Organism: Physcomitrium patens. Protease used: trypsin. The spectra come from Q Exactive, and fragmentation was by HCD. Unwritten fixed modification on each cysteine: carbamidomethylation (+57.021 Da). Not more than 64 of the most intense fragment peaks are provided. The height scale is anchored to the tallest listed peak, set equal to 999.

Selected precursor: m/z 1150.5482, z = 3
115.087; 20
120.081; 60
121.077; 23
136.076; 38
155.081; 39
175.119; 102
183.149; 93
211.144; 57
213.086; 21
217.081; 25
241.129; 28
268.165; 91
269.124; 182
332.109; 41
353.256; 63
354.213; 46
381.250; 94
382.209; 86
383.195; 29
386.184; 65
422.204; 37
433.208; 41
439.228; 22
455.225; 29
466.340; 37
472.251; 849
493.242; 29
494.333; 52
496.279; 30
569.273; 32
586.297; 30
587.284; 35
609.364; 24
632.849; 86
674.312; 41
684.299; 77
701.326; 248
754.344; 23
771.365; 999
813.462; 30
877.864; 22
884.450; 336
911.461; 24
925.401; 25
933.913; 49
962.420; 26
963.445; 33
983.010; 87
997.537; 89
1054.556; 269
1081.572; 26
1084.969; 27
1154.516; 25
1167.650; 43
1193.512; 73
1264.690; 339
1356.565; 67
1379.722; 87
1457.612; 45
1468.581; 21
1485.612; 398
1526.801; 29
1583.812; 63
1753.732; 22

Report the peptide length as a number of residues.
Length: 31 residues.

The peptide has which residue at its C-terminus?
R (arginine).

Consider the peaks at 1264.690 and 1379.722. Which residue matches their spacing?
The gap equals 115.032 and corresponds to aspartate (D), which has a residue mass of 115.027.

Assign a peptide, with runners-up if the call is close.
SEDFNTLRDDYEPGNLGFDPLGLLPSDPAER (near certain, 99%)

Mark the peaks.
120.081: immonium F; 136.076: immonium Y; 155.081: internal-PG; 175.119: y1; 183.149: internal-PL-CO; 211.144: internal-PL; 213.086: internal-DP; 217.081: b2; 268.165: internal-PLG; 269.124: internal-PGN; 332.109: b3; 381.250: internal-PLGL; 382.209: internal-PGNL; 383.195: internal-DPLG; 386.184: y7²⁺; 433.208: internal-LGFD; 439.228: internal-PGNLG; 455.225: y4-NH3; 472.251: y4; 494.333: internal-PLGLL; 569.273: y5-H2O; 586.297: internal-PGNLGF; 587.284: y5; 632.849: y12²⁺; 674.312: y6; 754.344: y7-NH3; 771.365: y7; 884.450: y8; 925.401: b16-NH3²⁺; 933.913: b16²⁺; 962.420: b17²⁺; 963.445: b8; 983.010: y19²⁺; 997.537: y9; 1054.556: y10; 1084.969: b19-NH3²⁺; 1167.650: y11; 1193.512: b10; 1264.690: y12; 1356.565: b11; 1379.722: y13; 1457.612: a12; 1468.581: b12-NH3; 1485.612: b12; 1526.801: y14; 1583.812: y15; 1753.732: b15

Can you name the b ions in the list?
b2, b3, b8, b10, b11, b12, b15, b16 and b17.

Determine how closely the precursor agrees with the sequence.
Against the calculated m/z of 1150.5426, the error is +4.9 ppm.

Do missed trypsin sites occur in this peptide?
1 left uncut: after R8.